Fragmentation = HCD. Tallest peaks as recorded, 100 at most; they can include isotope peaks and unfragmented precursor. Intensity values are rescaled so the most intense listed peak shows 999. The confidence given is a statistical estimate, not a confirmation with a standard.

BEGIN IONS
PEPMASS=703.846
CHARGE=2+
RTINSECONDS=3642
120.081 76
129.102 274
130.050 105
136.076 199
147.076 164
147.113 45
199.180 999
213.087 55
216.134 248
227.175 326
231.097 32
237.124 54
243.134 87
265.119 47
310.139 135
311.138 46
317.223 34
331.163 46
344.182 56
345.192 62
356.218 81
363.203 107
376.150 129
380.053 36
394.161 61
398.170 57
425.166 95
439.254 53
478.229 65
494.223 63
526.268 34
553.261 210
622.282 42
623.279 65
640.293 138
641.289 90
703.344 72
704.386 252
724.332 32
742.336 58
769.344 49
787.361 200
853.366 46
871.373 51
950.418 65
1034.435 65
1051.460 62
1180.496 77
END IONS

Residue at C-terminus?
It is glutamine (Q).

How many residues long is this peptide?
A total of 11 residues.

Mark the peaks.
199.180 -> a_2, 227.175 -> b_2, 216.134 -> internal SK, 553.261 -> y_4, 787.361 -> y_6, 136.076 -> imm(Y), 147.076 -> y_1, 640.293 -> y_5, 310.139 -> y_2, 376.150 -> internal ETY-H2O, 363.203 -> internal FSK, 130.050 -> y_1-NH3, 425.166 -> y_3, 243.134 -> internal IE, 356.218 -> b_3, 120.081 -> imm(F), 950.418 -> y_7, 478.229 -> internal FSKN[Deamidated], 494.223 -> internal SKN[Deamidated]Y, 345.192 -> internal FSK-H2O, 394.161 -> internal ETY, 398.170 -> internal YFS, 344.182 -> internal IET, 213.087 -> internal ET-H2O, 237.124 -> internal TY-CO, 439.254 -> b_4-H2O, 769.344 -> y_6-H2O, 265.119 -> internal TY, 331.163 -> internal SKN[Deamidated], 311.138 -> internal YF, 622.282 -> y_5-H2O, 526.268 -> internal YFSK, 231.097 -> internal ET

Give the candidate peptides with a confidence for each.
LIETYFSKN[Deamidated]YQ (prob. 0.99)

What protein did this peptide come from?
Myelin proteolipid protein (PLP1, P60201), residues 46 to 56.